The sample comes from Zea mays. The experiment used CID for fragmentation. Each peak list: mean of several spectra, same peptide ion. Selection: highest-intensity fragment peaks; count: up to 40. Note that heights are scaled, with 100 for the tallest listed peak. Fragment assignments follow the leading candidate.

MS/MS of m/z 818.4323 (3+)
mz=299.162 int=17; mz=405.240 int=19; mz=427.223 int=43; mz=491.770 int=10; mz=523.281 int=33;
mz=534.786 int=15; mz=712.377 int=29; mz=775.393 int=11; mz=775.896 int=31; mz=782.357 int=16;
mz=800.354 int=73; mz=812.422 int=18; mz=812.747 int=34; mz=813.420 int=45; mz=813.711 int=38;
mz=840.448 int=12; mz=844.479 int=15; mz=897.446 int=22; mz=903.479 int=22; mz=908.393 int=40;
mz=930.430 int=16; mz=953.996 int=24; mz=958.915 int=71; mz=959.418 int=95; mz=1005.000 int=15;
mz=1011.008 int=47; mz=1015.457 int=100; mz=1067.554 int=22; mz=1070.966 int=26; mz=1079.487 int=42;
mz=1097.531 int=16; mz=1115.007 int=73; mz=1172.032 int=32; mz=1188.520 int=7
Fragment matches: 427.223 is internal KPSN, 491.770 is b9-H2O²⁺, 534.786 is y9²⁺, 775.393 is b7, 775.896 is y14²⁺, 812.422 is precursor-H2O³⁺, 812.747 is precursor-NH3³⁺, 844.479 is y7, 897.446 is y16²⁺, 903.479 is b8, 953.996 is y17²⁺, 1011.008 is y18²⁺, 1067.554 is y19²⁺, 1097.531 is b20²⁺
Proposed sequence: YGVINLDKPSNPSSHEVVAWIK - 0.90
Mods: none
Elemental formula: C112H173N29O33
Share of listed intensity explained: 29%
Cleavages seen: 9 of 21
Stretches of unproven order: Y1-V3, P9-S13, S14-H15, E16-W20, I21-K22